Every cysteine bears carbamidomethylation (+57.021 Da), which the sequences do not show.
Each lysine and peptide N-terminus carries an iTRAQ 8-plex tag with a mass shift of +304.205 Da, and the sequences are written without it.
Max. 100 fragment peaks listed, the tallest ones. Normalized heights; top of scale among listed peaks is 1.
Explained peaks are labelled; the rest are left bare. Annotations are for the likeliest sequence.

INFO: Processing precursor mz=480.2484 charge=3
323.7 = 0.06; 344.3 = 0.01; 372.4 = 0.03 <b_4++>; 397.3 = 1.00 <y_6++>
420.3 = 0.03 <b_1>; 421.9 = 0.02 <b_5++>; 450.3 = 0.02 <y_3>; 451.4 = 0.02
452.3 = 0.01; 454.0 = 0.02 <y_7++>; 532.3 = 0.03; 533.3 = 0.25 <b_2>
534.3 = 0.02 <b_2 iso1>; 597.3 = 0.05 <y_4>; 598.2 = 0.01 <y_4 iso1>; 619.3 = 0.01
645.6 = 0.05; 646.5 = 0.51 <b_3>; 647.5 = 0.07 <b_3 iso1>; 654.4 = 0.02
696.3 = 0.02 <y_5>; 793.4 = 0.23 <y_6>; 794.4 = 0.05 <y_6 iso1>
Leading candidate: DLLPVM[+15.9949]CDR (very strong)
PTMs: oxidation on M6
Molecular formula: C53[13C]7H103N16[15N]O19S2
Matched intensity: 92%
Backbone bonds with an ion: 6 of 8
Protein match: Ubiquitin carboxyl-terminal hydrolase 7 (Usp7, Q4VSI4)
Location: 716-724
Neutral mass: 1437.723 Da
Order not fixed by the main ion series: C7-R9

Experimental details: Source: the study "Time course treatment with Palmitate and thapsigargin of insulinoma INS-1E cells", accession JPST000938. Taxonomy: Rattus rattus. enzyme=trypsin. The measurements used LTQ Orbitrap Velos as the mass spectrometer and CID for fragmentation. Low-resolution MS/MS; allow 0.5 m/z on fragment masses.